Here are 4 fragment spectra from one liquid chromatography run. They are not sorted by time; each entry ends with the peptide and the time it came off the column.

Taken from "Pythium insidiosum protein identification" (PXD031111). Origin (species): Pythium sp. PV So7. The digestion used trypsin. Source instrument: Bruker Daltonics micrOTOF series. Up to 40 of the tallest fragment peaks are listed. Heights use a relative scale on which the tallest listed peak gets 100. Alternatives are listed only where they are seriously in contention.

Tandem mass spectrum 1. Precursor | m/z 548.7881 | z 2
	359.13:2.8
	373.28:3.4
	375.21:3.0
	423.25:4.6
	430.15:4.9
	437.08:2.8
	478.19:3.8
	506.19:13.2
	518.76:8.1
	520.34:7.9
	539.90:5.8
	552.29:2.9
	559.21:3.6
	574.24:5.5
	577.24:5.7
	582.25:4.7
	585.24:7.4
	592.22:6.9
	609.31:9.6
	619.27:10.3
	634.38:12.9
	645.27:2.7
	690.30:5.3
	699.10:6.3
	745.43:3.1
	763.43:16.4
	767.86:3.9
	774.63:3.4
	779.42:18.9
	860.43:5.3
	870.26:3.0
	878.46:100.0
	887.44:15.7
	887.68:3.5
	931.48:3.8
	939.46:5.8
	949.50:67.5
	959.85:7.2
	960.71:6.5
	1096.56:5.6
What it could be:
  FADENFLLK | near certain, 99%
What each peak is:
373.28 → y3
520.34 → y4
634.38 → y5
763.43 → y6
878.46 → y7
949.50 → y8
745.43 → y6-H2O
931.48 → y8-H2O
559.21 → b5-H2O
1096.56 → precursor
506.19 → internal DENF
Recorded at 21.8 min

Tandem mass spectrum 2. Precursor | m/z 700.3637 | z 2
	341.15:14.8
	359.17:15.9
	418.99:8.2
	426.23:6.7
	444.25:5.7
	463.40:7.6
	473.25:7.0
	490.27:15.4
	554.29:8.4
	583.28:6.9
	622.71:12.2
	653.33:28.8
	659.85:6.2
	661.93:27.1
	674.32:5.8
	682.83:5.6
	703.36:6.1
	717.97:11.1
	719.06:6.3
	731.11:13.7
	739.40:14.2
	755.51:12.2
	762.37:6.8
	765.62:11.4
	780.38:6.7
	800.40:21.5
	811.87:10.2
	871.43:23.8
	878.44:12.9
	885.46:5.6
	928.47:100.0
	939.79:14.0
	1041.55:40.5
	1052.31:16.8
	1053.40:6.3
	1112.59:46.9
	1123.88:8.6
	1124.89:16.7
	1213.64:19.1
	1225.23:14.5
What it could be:
  WTALGAFYPFAR | near certain, 99%
What each peak is:
490.27 → y4
653.33 → y5
800.40 → y6
871.43 → y7
928.47 → y8
1041.55 → y9
1112.59 → y10
1213.64 → y11
359.17 → b3
473.25 → y4-NH3
Recorded at 26.5 min

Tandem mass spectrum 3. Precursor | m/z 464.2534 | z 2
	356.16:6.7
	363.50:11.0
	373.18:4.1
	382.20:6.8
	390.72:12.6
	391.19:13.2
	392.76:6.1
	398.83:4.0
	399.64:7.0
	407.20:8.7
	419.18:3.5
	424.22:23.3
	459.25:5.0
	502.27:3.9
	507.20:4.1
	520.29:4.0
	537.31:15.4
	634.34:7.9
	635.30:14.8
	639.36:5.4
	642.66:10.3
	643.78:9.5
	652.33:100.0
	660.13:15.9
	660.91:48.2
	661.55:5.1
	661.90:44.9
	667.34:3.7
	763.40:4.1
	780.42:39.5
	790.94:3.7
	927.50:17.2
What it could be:
  FKDIYNK | near certain, 99%
What each peak is:
424.22 → y3
537.31 → y4
652.33 → y5
780.42 → y6
390.72 → y6++
391.19 → b3
667.34 → b5
635.30 → y5-NH3
763.40 → y6-NH3
373.18 → b3-H2O
382.20 → b6-H2O++
Recorded at 13.5 min

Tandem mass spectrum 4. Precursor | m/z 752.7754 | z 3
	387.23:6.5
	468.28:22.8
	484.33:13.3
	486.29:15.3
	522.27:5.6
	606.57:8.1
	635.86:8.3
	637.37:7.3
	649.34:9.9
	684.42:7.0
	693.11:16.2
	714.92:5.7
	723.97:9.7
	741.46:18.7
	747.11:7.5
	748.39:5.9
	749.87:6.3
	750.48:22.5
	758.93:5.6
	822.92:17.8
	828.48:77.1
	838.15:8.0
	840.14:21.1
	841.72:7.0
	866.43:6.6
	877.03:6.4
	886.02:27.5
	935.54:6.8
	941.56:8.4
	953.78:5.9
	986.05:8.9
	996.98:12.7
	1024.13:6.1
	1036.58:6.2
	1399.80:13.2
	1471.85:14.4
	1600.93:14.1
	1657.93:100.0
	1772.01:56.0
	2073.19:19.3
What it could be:
  AITTVLGEAKPFSISGSLPLVR | near certain, 99%
What each peak is:
484.33 → y4
741.46 → y7
941.56 → y9
1471.85 → y14
1600.93 → y15
1657.93 → y16
886.02 → y17++
935.54 → y18++
986.05 → y19++
1036.58 → y20++
387.23 → b4
486.29 → b5
714.92 → b14++
468.28 → b5-H2O
Recorded at 25.3 min